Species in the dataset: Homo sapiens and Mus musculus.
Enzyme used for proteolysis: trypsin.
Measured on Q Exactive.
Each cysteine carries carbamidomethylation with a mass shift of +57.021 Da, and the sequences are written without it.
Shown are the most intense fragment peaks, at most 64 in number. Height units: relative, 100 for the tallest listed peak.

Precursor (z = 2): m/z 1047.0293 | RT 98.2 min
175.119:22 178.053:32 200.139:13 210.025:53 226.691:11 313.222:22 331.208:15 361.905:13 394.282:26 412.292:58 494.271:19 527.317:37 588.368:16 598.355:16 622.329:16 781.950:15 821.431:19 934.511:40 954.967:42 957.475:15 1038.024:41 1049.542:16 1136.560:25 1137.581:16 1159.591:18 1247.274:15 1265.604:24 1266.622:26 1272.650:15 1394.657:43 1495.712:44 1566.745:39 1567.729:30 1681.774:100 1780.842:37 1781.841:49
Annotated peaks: 175.119 (y1); 331.208 (y3); 494.271 (y4); 622.329 (y5); 821.431 (y7); 934.511 (y8); 1049.542 (y9); 1136.560 (y10); 1265.604 (y11); 1394.657 (y12); 1495.712 (y13); 1566.745 (y14); 1681.774 (y15); 1780.842 (y16); 954.967 (y17²⁺); 313.222 (b3); 412.292 (b4); 527.317 (b5); 598.355 (b6); 957.475 (b9); 1272.650 (b12); 394.282 (b4-H2O); 1038.024 (p-H2O²⁺); 200.139 (int. AK); 1781.841 (y16+i)
Candidate sequences:
1. LAKVDATEESDLAQQYGVR | almost certain, 99%
Mods: none; Chemical formula: C89H145N25O33; Share of listed intensity explained: 76%; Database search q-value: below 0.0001; Order not shown by the fragments: L1-A2, A13-Q14, G17-V18